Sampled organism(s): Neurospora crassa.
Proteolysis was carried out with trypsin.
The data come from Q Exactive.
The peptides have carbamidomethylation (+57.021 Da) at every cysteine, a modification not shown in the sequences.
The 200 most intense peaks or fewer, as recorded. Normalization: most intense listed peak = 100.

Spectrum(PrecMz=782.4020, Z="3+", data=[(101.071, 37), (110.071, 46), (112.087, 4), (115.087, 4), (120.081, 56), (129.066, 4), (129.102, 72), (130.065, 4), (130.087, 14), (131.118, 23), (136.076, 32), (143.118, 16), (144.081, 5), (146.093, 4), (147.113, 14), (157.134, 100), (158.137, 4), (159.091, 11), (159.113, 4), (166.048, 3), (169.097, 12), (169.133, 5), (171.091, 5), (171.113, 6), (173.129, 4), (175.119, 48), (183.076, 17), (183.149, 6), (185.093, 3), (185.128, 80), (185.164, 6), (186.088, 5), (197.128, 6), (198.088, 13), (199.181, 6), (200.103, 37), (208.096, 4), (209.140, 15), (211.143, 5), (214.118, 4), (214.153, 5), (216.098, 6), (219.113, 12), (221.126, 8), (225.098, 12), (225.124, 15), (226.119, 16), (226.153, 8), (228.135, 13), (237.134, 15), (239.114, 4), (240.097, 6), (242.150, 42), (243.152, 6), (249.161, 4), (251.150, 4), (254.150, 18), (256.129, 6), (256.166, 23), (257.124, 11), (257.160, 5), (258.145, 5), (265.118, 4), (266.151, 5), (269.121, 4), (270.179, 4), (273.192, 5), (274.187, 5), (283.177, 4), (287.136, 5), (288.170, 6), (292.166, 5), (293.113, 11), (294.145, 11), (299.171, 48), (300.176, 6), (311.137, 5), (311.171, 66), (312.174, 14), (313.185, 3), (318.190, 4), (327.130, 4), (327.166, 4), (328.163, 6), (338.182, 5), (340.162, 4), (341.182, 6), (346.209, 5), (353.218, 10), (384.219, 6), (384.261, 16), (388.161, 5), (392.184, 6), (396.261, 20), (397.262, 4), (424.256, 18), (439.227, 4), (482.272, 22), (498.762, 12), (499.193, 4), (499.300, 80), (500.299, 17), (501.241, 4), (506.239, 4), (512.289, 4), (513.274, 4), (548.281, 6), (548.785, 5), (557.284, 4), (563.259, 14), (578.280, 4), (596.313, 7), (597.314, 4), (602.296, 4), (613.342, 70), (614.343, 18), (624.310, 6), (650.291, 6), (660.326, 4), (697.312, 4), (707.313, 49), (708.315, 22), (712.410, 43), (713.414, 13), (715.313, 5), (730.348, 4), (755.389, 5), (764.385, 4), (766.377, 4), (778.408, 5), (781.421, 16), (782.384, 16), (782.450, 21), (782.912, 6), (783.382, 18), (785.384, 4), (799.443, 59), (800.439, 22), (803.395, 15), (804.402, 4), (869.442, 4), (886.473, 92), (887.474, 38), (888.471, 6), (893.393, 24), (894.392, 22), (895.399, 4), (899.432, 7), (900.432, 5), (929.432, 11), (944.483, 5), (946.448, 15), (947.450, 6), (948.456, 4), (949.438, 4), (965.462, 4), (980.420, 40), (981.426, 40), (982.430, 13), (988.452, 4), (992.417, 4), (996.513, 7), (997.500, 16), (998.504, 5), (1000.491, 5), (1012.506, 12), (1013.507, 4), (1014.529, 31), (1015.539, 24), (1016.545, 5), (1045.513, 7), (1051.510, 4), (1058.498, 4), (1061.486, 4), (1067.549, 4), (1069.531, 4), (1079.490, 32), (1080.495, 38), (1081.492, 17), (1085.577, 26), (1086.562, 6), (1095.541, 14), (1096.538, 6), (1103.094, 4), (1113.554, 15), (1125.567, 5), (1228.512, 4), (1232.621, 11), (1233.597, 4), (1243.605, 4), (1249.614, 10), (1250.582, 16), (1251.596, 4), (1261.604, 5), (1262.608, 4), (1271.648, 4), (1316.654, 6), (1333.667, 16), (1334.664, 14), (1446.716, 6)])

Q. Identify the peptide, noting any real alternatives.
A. {"ALAQQYSHITFAQSSVNPQVR": "confident, 99%"}

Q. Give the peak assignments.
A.
- a(2), 157.134
- y(8), 886.473
- b(2), 185.128
- y(4), 499.300
- y(5), 613.342
- int. VNP, 311.171
- y(7), 799.443
- F immonium, 120.081
- y(1), 175.119
- H immonium, 110.071
- y(6), 712.410
- y(8) M+1, 887.474
- Q immonium, 101.071
- int. AQ, 200.103
- Y immonium, 136.076
- y(9), 1014.529
- y(10), 1085.577
- y(9) M+1, 1015.539
- b(3), 256.166
- y(7) M+1, 800.439
- y(4)-NH3, 482.272
- y(5) M+1, 614.343
- y(4) M+1, 500.299
- y(12), 1333.667
- y(9)-NH3, 997.500
- int. PQ, 226.119
- b(10), 1113.554
- y(12) M+1, 1334.664
- int. VNP M+1, 312.174
- b(10)-H2O, 1095.541
- int. QV, 228.135
- int. QS-H2O, 198.088
- y(6) M+1, 713.414
- int. FA, 219.113
- b(9), 1012.506
- int. SH, 225.098
- y(9)-H2O++, 498.762
- y(11), 1232.621
- int. QQ, 257.124
- b(8), 899.432
- y(18)++, 1045.513
- y(9)-H2O, 996.513
- y(5)-NH3, 596.313
- int. AQQ, 328.163
- b(10)-H2O++, 548.281
- b(10)-H2O M+1, 1096.538
- y(12)-NH3, 1316.654
- y(8) M+2, 888.471
- b(4), 384.219
- int. QS, 216.098
- int. SHI, 338.182
- y(9)-NH3 M+1, 998.504
- y(9) M+2, 1016.545
- int. YSH, 388.161
- y(2)-NH3, 257.160
- b(10)-H2O++ M+1, 548.785
- b(8) M+1, 900.432
- int. AQS, 287.136
- y(2), 274.187
- int. NPQ, 340.162
- int. YSHI, 501.241
- int. SHIT, 439.227
- y(10)-H2O, 1067.549
- b(5), 512.289
- b(10)++, 557.284
- int. HI, 251.150
- int. VN, 214.118
- b(9) M+1, 1013.507
- y(5)-NH3 M+1, 597.314
- y(8)-NH3, 869.442
- b(11)-NH3, 1243.605
- a(2) M+1, 158.137
- R-NH3 immonium, 112.087
- int. LAQ, 313.185

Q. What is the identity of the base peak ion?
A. m/z 157.134 represents a(2), namely the first 2 residues (AL), charge 1+, minus CO.